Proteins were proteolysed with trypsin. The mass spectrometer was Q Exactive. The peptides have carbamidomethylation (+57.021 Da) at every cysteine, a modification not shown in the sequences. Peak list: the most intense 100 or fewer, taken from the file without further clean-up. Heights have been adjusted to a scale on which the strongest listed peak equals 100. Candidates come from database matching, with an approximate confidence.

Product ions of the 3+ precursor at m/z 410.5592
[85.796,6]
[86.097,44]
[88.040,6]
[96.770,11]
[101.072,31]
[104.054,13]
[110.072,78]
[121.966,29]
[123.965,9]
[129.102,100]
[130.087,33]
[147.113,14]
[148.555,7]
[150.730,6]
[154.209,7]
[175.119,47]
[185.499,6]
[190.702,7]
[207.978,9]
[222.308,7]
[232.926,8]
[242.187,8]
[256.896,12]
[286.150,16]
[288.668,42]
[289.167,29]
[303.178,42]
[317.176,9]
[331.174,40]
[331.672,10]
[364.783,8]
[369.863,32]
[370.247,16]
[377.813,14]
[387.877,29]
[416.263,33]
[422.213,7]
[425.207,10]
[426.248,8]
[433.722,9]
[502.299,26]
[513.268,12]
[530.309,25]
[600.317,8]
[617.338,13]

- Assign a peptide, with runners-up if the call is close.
  KLQDQSNIQR
Certainty: 0.99

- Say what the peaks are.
  * 86.097 = imm L/I
* 88.040 = imm D
* 101.072 = imm Q
* 175.119 = y(1)
* 242.187 = b(2)
* 286.150 = y(2)-NH3
* 303.178 = y(2)
* 370.247 = b(3)
* 416.263 = y(3)
* 530.309 = y(4)
* 600.317 = y(5)-NH3
* 617.338 = y(5)

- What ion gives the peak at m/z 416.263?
  The annotation at m/z 416.263 is y(3), which stands for the last 3 residues (IQR), charge 1+.